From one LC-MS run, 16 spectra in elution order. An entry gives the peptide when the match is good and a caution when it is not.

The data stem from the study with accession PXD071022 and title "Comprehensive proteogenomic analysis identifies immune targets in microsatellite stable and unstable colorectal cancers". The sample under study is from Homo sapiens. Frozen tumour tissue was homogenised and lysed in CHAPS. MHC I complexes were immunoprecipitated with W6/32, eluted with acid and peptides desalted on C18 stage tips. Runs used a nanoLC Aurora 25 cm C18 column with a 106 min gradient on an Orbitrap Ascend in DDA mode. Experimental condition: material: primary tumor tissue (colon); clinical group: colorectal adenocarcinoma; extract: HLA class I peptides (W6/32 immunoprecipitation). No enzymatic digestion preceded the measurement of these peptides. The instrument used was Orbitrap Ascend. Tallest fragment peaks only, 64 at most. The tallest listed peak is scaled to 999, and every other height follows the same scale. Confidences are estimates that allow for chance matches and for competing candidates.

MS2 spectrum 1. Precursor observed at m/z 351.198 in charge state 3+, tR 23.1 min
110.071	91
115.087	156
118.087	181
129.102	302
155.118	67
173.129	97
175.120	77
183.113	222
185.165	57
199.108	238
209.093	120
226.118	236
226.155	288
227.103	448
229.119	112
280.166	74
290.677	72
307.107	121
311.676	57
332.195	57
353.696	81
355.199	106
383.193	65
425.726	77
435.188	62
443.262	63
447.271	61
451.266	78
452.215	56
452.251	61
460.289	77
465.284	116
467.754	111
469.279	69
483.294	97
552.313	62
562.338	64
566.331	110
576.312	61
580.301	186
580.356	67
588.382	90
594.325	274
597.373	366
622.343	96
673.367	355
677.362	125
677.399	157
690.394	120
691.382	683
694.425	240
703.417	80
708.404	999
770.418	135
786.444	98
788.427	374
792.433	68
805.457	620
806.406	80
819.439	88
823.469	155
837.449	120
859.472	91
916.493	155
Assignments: 118.087 = y1 +V; 226.155 = b2 +KP; 483.294 = b4 +KE; 290.677 = b5++ +P; 708.404 = b6 +Q; 805.457 = b7 +P; 467.754 = b8++ +E; 229.119 = y2-H2O; 465.284 = b4-H2O; 562.338 = b5-H2O; 690.394 = b6-H2O; 691.382 = b6-NH3; 788.427 = b7-NH3; 916.493 = b8-H2O; 355.199 = internal PKE; 452.215 = internal EPQP; 452.251 = internal PKEP; 677.362 = internal PKEPQP
Candidates, best first:
* KPKEPQPEV: very high
Intensity explained: 42%; Bonds covered: 6 of 8

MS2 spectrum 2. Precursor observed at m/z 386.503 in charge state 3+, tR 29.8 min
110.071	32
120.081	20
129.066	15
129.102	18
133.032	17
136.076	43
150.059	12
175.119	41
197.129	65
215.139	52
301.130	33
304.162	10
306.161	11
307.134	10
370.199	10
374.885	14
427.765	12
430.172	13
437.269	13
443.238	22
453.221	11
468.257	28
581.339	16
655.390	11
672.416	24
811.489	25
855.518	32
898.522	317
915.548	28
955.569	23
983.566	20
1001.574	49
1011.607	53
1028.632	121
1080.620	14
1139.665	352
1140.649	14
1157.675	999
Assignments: 150.059 = y1 +M; 301.130 = b2 +YH; 430.172 = b3 +E; 110.071 = imm. H; 136.076 = imm. Y
Candidates, best first:
* YHEADKTYM: high
Intensity explained: 5%; Bonds covered: 3 of 8

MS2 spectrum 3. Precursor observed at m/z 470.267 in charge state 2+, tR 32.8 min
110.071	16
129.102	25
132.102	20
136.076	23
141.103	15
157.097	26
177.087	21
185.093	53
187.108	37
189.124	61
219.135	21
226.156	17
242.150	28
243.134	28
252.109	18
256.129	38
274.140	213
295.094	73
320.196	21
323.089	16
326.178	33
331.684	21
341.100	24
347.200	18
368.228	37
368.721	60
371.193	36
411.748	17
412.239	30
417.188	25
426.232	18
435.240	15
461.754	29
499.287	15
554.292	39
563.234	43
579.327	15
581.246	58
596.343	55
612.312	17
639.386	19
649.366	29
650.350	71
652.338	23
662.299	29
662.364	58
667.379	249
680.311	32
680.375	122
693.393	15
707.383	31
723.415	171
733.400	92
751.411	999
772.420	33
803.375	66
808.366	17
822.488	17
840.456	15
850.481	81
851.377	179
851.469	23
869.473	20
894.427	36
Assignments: 189.124 = y2 +VA; 840.456 = y8; 579.327 = b5; 680.375 = b6 +T; 751.411 = b7 +A; 850.481 = b8 +V; 242.150 = y3-H2O; 662.364 = b6-H2O; 331.684 = b6-H2O++; 733.400 = b7-H2O; 723.415 = a7; 822.488 = a8; 461.754 = parent-NH3++; 652.338 = internal PRPETA
Candidates, best first:
* VPRPETAVA: very high
Intensity explained: 46%; Bonds covered: 5 of 8

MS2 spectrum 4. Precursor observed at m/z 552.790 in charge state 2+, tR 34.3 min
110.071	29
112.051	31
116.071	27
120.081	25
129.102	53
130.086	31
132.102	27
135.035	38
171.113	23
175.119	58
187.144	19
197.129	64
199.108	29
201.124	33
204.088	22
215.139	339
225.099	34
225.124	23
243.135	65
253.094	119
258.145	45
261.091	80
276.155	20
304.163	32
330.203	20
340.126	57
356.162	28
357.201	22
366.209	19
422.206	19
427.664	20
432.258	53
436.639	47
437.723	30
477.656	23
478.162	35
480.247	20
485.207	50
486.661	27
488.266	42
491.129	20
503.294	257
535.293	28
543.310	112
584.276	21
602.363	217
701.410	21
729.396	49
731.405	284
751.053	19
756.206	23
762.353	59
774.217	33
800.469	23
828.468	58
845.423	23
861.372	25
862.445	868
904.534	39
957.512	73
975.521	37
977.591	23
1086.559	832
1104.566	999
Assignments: 175.119 = y1 +R; 304.163 = y2 +E; 432.258 = y3 +K; 503.294 = y4 +A; 602.363 = y5 +V; 731.405 = y6 +E; 366.209 = y6++; 862.445 = y7 +M; 975.521 = y8 +I; 488.266 = y8++; 243.135 = b2 +EI; 357.201 = y6-H2O++; 845.423 = y7-NH3; 957.512 = y8-H2O; 225.124 = b2-H2O; 356.162 = b3-H2O; 485.207 = b4-H2O; 584.276 = b5-H2O; 215.139 = a2; 171.113 = internal VA; 258.145 = internal KE; 261.091 = internal ME
Candidates, best first:
* EIMEVAKER: very high
Intensity explained: 45%; Bonds covered: 8 of 8

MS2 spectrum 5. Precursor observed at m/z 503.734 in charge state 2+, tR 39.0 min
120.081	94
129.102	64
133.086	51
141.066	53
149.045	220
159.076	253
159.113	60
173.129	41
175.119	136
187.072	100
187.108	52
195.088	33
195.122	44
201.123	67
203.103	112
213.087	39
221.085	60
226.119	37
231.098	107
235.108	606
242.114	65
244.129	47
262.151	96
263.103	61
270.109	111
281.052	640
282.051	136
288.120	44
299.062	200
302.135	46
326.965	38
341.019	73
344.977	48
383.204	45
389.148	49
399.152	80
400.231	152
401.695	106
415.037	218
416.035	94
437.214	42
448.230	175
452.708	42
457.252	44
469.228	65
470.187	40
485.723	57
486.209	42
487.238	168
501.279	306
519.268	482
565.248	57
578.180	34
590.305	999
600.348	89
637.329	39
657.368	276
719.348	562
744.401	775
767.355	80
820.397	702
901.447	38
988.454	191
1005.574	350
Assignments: 175.119 = y1 +R; 262.151 = y2 +S; 448.230 = y3 +W; 519.268 = y4 +A; 590.305 = y5 +A; 719.348 = y6 +E; 820.397 = y7 +T; 187.072 = b2 +DA; 288.120 = b3 +T; 401.695 = y7-H2O++; 437.214 = y8-H2O++; 270.109 = b3-H2O; 399.152 = b4-H2O; 470.187 = b5-H2O; 159.076 = a2; 302.135 = internal ATE
Candidates, best first:
* DATEAAWSR: very high
Intensity explained: 39%; Bonds covered: 7 of 8

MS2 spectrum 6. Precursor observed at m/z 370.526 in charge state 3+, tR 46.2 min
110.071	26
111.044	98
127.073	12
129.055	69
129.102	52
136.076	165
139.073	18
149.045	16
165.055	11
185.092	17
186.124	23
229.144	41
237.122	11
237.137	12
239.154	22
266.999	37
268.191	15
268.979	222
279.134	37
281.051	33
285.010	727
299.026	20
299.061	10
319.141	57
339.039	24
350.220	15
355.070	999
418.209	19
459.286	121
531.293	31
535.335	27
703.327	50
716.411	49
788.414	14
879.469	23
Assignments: 319.141 = y2 +HY; 418.209 = y3 +V; 531.293 = y4 +I; 716.411 = y6 +GK; 879.469 = y7 +Y; 110.071 = imm. H; 136.076 = imm. Y
Candidates, best first:
* ETYGKIVHY: high
Intensity explained: 12%; Bonds covered: 5 of 8

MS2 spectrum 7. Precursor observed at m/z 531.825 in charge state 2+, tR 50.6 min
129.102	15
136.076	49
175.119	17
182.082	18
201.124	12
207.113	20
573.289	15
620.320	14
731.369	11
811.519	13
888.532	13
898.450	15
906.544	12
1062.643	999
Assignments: 175.119 = y1 +R; 888.532 = b8; 811.519 = y7-NH3; 207.113 = a2; 1062.643 = parent; 136.076 = imm. Y
Candidates, best first:
* YAASIIIRR: low

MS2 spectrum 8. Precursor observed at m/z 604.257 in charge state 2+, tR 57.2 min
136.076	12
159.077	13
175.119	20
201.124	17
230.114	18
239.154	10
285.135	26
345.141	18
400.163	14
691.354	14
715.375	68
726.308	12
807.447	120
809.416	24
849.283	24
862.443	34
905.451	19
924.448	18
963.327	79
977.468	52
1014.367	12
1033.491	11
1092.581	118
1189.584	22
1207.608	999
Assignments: 849.283 = b7; 963.327 = b8 +N; 136.076 = imm. Y
Candidates, best first:
* M[Oxidation]HDYDGNNLL: low

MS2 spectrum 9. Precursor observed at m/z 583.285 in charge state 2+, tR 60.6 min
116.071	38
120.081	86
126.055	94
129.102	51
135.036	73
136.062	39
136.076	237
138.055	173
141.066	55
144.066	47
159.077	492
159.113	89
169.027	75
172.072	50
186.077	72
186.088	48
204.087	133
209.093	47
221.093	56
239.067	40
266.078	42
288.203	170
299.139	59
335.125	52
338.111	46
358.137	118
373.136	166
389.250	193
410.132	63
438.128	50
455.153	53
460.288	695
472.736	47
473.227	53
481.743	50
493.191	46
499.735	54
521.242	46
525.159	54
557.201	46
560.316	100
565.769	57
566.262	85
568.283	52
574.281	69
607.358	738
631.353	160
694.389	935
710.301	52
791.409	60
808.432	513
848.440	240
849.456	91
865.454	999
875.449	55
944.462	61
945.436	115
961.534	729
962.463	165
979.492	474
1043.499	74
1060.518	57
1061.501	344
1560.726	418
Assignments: 288.203 = y2 +RL; 389.250 = y3 +T; 460.288 = y4 +A; 607.358 = y5 +F; 694.389 = y6 +S; 808.432 = y7 +N; 865.454 = y8 +G; 979.492 = y9 +N; 358.137 = b4; 791.409 = y7-NH3; 962.463 = y9-NH3; 481.743 = y9-NH3++; 455.153 = b5-NH3; 159.077 = a2; 574.281 = parent-H2O++; 172.072 = internal NG; 186.088 = internal AN; 120.081 = imm. F
Candidates, best first:
* DANGNSFATRL: low
* DANGNSFATRI: low
I/L variants: identical fragment masses.

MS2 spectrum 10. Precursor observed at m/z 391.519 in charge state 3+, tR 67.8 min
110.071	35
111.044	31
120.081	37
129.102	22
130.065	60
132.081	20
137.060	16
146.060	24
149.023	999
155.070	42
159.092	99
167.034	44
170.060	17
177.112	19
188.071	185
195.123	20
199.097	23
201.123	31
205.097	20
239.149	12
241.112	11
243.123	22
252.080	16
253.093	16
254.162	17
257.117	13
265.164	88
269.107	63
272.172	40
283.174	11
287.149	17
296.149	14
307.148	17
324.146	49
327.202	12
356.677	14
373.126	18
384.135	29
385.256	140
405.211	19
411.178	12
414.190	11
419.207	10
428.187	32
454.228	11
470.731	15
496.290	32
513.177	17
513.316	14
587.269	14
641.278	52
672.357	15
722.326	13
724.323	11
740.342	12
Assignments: 205.097 = y1 +W; 269.107 = b2 +MH; 384.135 = b3 +D; 513.177 = b4 +E; 641.278 = b5 +K; 740.342 = b6 +V; 428.187 = b7++ +D; 722.326 = b6-H2O; 241.112 = a2; 110.071 = imm. H; 159.092 = imm. W
Candidates, best first:
* MHDEKVDLW: high
Intensity explained: 14%; Bonds covered: 7 of 8

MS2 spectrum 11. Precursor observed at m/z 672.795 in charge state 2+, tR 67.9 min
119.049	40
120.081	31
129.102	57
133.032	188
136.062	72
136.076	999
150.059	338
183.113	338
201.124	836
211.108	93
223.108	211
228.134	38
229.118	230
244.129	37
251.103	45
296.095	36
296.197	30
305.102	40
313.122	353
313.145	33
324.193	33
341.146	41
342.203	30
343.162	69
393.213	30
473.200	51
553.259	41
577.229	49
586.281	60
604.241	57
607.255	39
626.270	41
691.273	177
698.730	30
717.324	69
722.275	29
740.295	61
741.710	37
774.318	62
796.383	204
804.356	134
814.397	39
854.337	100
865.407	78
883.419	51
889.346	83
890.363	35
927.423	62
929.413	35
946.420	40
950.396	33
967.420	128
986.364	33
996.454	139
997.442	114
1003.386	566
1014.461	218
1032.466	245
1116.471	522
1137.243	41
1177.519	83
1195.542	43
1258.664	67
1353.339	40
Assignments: 150.059 = y1 +M; 313.122 = y2 +Y; 774.318 = y6; 889.346 = y7 +D; 1003.386 = y8 +N; 1116.471 = y9 +I; 229.118 = b2 +EV; 342.203 = b3 +I; 814.397 = b7; 1032.466 = b9 +MS; 1195.542 = b10 +Y; 986.364 = y8-NH3; 211.108 = b2-H2O; 324.193 = b3-H2O; 553.259 = b5-H2O; 796.383 = b7-H2O; 927.423 = b8-H2O; 1014.461 = b9-H2O; 1177.519 = b10-H2O; 201.124 = a2; 223.108 = internal SY-CO; 228.134 = internal IN; 244.129 = internal DK; 251.103 = internal SY; 343.162 = internal IND; 473.200 = internal NDKD; 136.076 = imm. Y
Candidates, best first:
* EVINDKDMSYM: very high
Intensity explained: 68%; Bonds covered: 7 of 10

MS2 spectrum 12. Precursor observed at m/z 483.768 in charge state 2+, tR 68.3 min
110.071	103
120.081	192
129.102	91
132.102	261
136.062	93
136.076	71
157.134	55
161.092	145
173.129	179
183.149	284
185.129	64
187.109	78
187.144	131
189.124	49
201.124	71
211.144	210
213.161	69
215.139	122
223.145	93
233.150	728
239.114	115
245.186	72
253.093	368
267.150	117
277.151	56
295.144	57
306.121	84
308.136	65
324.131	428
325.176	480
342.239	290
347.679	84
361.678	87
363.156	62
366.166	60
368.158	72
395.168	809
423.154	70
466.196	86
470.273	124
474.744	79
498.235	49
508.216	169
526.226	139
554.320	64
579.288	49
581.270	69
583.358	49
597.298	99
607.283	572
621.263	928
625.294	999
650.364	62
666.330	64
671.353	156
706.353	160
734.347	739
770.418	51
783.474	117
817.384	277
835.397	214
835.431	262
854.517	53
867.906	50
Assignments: 132.102 = y1 +L; 245.186 = y2 +L; 342.239 = y3 +P; 239.114 = b2 +TH; 368.158 = b3 +E; 526.226 = b5 +GT; 625.294 = b6 +V; 361.678 = b7++ +P; 835.431 = b8 +L; 508.216 = b5-H2O; 607.283 = b6-H2O; 498.235 = a5; 597.298 = a6; 110.071 = imm. H
Candidates, best first:
* THEGTVPLL: very high
Intensity explained: 27%; Bonds covered: 6 of 8
Probable co-eluting peptide: DHAAPEITL (2+), giving 233.150 = y2; 253.093 = b2; 324.131 = b3; 395.168 = b4; 621.263 = b6; 734.347 = b7; 835.397 = b8

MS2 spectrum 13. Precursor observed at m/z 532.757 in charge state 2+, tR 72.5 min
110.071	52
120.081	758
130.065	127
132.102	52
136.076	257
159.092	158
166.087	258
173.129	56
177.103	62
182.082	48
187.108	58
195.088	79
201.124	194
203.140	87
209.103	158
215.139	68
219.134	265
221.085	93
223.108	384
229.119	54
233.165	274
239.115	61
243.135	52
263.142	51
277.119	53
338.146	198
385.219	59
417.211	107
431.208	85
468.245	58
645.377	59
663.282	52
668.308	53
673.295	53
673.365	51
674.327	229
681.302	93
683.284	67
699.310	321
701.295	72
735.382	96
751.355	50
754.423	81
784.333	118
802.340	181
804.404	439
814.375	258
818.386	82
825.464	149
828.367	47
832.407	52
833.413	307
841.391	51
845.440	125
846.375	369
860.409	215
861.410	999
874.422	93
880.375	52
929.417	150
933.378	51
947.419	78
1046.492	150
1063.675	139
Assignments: 219.134 = y2 +TV; 209.103 = b2 +AH; 338.146 = b3 +E; 699.310 = b6 +PTY; 846.375 = b7 +F; 947.419 = b8 +T; 201.124 = y2-H2O; 681.302 = b6-H2O; 828.367 = b7-H2O; 929.417 = b8-H2O; 818.386 = a7; 110.071 = imm. H; 120.081 = imm. F; 136.076 = imm. Y
Candidates, best first:
* AHEPTYFTV: very high
Intensity explained: 31%; Bonds covered: 5 of 8

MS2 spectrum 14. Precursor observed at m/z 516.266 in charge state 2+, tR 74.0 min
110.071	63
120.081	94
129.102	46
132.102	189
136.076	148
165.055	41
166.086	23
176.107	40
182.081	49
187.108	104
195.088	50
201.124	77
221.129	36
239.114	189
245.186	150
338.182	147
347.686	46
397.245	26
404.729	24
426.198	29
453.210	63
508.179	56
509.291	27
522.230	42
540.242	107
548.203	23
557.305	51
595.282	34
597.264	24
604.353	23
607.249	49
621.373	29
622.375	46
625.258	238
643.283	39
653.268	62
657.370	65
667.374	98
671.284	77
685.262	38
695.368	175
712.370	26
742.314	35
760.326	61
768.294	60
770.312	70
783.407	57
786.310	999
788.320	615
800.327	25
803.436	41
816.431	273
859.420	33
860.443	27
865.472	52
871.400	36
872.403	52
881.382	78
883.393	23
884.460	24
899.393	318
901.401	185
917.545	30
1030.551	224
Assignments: 182.081 = y1 +Y; 712.370 = y6; 783.407 = y7 +A; 884.460 = y8 +T; 347.686 = y6-H2O++; 221.129 = a2; 120.081 = imm. F; 136.076 = imm. Y
Candidates, best first:
* FTASLAMKY: high
Intensity explained: 8%; Bonds covered: 4 of 8
Probable co-eluting peptide: THVDSMDLI (2+), giving 132.102 = y1; 239.114 = b2; 245.186 = y2; 338.182 = b3; 453.210 = b4; 540.242 = b5; 671.284 = b6; 786.310 = b7; 899.393 = b8

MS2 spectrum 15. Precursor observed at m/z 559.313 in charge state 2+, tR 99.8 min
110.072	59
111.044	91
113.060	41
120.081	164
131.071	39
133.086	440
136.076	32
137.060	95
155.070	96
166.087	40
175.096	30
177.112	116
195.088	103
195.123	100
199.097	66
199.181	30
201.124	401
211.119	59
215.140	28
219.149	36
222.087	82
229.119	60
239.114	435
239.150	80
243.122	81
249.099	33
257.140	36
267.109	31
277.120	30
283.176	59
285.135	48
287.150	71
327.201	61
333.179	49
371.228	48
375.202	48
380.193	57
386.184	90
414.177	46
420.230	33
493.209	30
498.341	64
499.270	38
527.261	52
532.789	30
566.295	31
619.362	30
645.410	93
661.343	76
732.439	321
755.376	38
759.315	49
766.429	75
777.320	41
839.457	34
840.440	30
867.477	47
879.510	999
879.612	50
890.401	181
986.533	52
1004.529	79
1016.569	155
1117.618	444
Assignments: 498.341 = y4; 645.410 = y5 +F; 732.439 = y6 +S; 879.510 = y7 +F; 1016.569 = y8 +H; 239.114 = b2 +TH; 386.184 = b3 +F; 211.119 = a2; 1117.618 = parent; 110.072 = imm. H; 120.081 = imm. F
Candidates, best first:
* THFSFPLRL: very high
Intensity explained: 44%; Bonds covered: 5 of 8

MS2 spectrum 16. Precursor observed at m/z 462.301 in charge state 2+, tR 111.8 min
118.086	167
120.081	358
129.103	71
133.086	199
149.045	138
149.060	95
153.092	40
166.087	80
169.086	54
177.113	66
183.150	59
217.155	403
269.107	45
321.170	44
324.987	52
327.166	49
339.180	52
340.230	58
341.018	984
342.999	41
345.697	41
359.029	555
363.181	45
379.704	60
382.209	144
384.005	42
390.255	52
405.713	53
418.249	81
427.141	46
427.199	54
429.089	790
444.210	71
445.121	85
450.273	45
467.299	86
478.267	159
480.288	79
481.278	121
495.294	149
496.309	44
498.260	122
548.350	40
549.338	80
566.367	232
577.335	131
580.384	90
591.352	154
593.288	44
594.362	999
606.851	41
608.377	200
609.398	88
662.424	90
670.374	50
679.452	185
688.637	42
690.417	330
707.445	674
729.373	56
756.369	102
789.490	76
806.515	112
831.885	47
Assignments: 118.086 = y1 +V; 217.155 = y2 +V; 481.278 = b5; 594.362 = b6 +L; 707.445 = b7 +I; 806.515 = b8 +V; 577.335 = b6-NH3; 690.417 = b7-NH3; 789.490 = b8-NH3; 566.367 = a6; 679.452 = a7; 382.209 = internal PLGN; 495.294 = internal PLGNL; 608.377 = internal PLGNLI
Candidates, best first:
* VPLGNLIVV: high
Intensity explained: 40%; Bonds covered: 4 of 8